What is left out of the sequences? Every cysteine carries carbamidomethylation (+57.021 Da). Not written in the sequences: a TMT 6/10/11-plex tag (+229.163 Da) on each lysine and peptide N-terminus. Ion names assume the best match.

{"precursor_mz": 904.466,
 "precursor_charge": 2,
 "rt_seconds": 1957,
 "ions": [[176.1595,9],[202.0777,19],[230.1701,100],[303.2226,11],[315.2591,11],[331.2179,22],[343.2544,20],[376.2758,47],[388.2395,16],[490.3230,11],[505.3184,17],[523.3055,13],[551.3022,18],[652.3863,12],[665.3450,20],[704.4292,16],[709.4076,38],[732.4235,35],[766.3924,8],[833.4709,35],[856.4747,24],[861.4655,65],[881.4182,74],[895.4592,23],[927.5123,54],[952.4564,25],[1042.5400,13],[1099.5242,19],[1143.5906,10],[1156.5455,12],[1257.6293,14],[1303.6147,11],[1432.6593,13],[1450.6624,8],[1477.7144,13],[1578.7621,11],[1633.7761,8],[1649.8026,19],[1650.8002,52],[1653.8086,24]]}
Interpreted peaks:
ion	m/z
y1	376.2758
y2	505.3184
y3	652.3863
y4	709.4076
y5	856.4747
y6	927.5123
y7	1042.5400
y8	1143.5906
y9	1257.6293
y11	1477.7144
b1	331.2179
b2	388.2395
b3	551.3022
b4	665.3450
b5	766.3924
b6	881.4182
b7	952.4564
b8	1099.5242
b9	1156.5455
b10	1303.6147
b11	1432.6593
a1	303.2226
a3	523.3055
precursor-H2O++	895.4592
cleaved tag	230.1701
Interpretation: TGYNTDAFGFEK [99%]
Modified residues: only the fixed ones; Formula: C77[13C]8H124N16[15N]2O25; Monoisotopic mass: 1806.9194 Da; Intensity explained: 65%; Backbone bonds with an ion: 11 of 11; Measured neutral mass: 1806.917 Da

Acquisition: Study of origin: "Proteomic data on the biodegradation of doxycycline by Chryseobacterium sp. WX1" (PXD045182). Organism: Chryseobacterium sp. P567. Sample conditions: strain: WX1; material: cells; time: 24 h; medium: doxycycline degradation medium. The digest was prepared with trypsin. Spectra were acquired by HCD fragmentation; the instrument was Orbitrap Exploris 480.